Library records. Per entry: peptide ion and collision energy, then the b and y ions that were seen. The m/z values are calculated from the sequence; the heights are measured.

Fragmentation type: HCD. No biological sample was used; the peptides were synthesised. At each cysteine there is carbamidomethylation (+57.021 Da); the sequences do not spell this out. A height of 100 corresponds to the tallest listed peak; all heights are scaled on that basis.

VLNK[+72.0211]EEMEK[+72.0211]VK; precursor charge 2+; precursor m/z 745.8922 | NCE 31
147.113 54 y1
213.160 90 b2
246.181 25 y2
327.203 35 b3
353.694 1 y5++
393.206 1 b6++
446.297 43 y3
523.247 2 b8++
527.319 22 b4
575.340 34 y4
582.794 20 y8++
639.816 16 y9++
696.358 3 y10++
706.380 32 y5
785.404 5 b6
835.423 79 y6
916.444 2 b7
964.466 100 y7
1045.487 6 b8
1164.582 54 y8
1245.603 7 b9
1278.625 65 y9
1391.709 4 y10

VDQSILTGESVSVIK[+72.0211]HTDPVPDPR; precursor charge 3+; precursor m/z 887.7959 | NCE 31
175.119 21 y1
215.103 4 b2
272.172 100 y2
343.161 14 b3
398.203 4 y7++
430.193 7 b4
517.257 2 y9++
543.277 6 b5
656.361 2 b6
680.373 14 y6
766.907 1 y13++
795.400 2 y7
883.470 1 b16++
896.447 1 y8
924.479 1 y16++
952.989 3 y17++
1003.513 8 y18++
1030.505 2 b10
1033.506 5 y9
1060.055 8 y19++
1116.597 2 y20++
1138.094 1 b21++
1160.113 1 y21++
1233.622 9 y10
1281.656 20 y23++
1346.706 1 y11
1718.907 1 y15
1847.950 2 y16
1982.008 1 b18

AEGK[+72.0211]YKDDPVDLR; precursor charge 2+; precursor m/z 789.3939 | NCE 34
175.119 34 y1
201.087 11 b2
258.108 2 b3
288.203 100 y2
375.195 10 b6++
403.230 3 y3
458.225 23 b4
479.254 2 y8++
560.785 3 y9++
599.351 79 y5
621.288 4 b5
660.843 3 y10++
689.354 13 y11++
714.378 14 y6
753.875 4 y12++
829.405 19 y7
864.410 7 b7
957.500 21 y8
979.437 26 b8
1076.490 1 b9
1120.563 27 y9
1377.701 14 y11

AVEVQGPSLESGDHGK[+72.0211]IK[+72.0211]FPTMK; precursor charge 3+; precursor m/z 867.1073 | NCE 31
147.113 18 y1
171.113 88 b2
278.153 13 y2
300.155 100 b3
379.201 4 y3
399.224 23 b4
476.254 65 y4
527.282 8 b5
584.304 8 b6
597.334 2 y9++
623.322 24 y5
665.863 1 y10++
681.357 11 b7
723.376 3 y11++
751.887 2 y12++
823.438 19 y6
859.925 2 y14++
916.467 8 y15++
936.522 7 y7
1008.509 30 y17++
1037.020 79 y18++
1062.534 1 b19++
1097.547 2 b11
1101.049 9 y19++
1136.638 2 y8
1150.583 13 y20++
1154.569 1 b12
1215.104 4 y21++
1330.719 7 y10
1502.767 2 y12
1589.799 5 y13
1718.842 1 y14
1918.958 1 y16

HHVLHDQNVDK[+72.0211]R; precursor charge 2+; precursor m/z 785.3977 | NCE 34
175.119 18 y1
275.125 63 b2
374.194 27 b3
375.235 100 y2
716.868 56 y11++
946.459 41 y7
1083.518 62 y8
1195.560 30 b10
1196.602 73 y9
1295.670 64 y10

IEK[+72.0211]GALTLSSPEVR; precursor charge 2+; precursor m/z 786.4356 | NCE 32
175.119 24 y1
243.134 24 b2
274.187 21 y2
443.250 32 b3
500.283 20 y4
501.285 5 y9++
565.314 3 y11++
571.309 16 b5
587.315 22 y5
665.372 7 y12++
674.347 40 y6
699.380 1 b13++
787.431 100 y7
888.479 55 y8
898.524 1 b8
1001.563 38 y9
1072.589 17 b10
1072.600 17 y10
1129.621 58 y11
1329.737 23 y12
1458.780 2 y13

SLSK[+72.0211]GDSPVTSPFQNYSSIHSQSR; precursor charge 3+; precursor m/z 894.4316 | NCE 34
175.119 55 y1
201.123 45 b2
262.151 17 y2
288.155 56 b3
307.654 8 y5++
390.210 16 y3
451.228 6 y8++
472.240 6 b9++
477.242 53 y4
488.271 16 b4
614.300 71 y5
653.810 10 y11++
727.385 17 y6
747.352 11 b7
775.871 58 y13++
814.417 33 y7
819.387 13 y14++
869.911 25 y15++
901.449 71 y8
967.971 37 y17++
1011.487 13 y18++
1064.512 44 y9
1097.512 10 y20++
1178.555 68 y10
1210.572 7 b22++
1306.613 31 y11
1453.682 14 y12
1550.735 100 y13
1637.767 26 y14
1738.814 25 y15

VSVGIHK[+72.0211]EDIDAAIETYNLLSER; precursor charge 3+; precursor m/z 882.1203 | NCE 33
175.119 45 y1
187.108 13 b2
304.162 8 y2
343.198 13 b4
391.194 37 y3
504.278 33 y4
593.341 10 b6
617.362 10 y5
633.322 37 b11++
668.841 6 b12++
704.359 14 b13++
731.405 31 y6
894.468 44 y7
995.516 71 y8
1037.526 19 b9
1124.558 100 y9
1237.642 36 y10
1265.637 19 b11
1308.679 19 y11
1336.674 15 b12
1379.717 14 y12
1407.711 43 b13
1520.796 10 b14

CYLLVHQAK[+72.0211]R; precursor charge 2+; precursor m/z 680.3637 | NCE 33
175.119 10 y1
356.198 14 y5++
375.235 5 y2
393.702 1 b6++
405.733 8 y6++
446.272 13 y3
462.275 7 y7++
518.817 12 y8++
574.331 29 y4
600.348 5 y9++
711.390 100 y5
810.458 74 y6
923.542 59 y7
1036.626 43 y8
1199.690 2 y9

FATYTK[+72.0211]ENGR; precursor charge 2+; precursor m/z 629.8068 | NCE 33
175.119 33 y1
219.113 37 b2
232.140 9 y2
320.160 16 b3
346.183 19 y3
388.698 8 y6++
470.230 8 y7++
475.226 25 y4
483.224 33 b4
584.271 13 b5
675.342 50 y5
776.390 100 y6
939.453 46 y7
1040.501 56 y8
1111.538 21 y9

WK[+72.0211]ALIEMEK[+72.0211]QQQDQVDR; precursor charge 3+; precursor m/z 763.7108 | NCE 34
175.119 100 y1
290.146 47 y2
387.203 45 b2
389.214 27 y3
458.240 51 b3
517.273 39 y4
571.324 42 b4
632.300 47 y5
684.408 25 b5
760.358 71 y6
813.451 22 b6
888.417 77 y7
944.491 12 b7
1016.476 63 y8
1073.534 16 b8
1216.592 34 y9

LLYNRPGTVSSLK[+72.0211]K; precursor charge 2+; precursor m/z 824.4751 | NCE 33
147.113 48 y1
227.175 28 b2
347.229 100 y2
460.313 13 y3
507.790 7 b9++
547.345 16 y4
634.377 9 y5
660.383 26 b5
711.391 14 y12++
767.933 13 y13++
988.567 34 y9
1014.573 13 b9
1101.605 22 b10
1188.637 50 b11
1301.721 84 b12
1421.775 19 y12
1501.837 42 b13

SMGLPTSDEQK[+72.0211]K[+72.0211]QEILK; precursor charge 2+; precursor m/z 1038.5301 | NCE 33
147.113 14 y1
219.080 29 b2
260.197 18 y2
276.101 100 b3
373.281 9 y3
389.185 5 b4
502.324 9 y4
630.382 18 y5
830.498 17 y6
844.441 27 y13++
1030.614 12 y7
1158.673 8 y8
1287.715 6 y9
1402.742 7 y10
1489.774 16 y11
1590.822 8 y12
1687.875 42 y13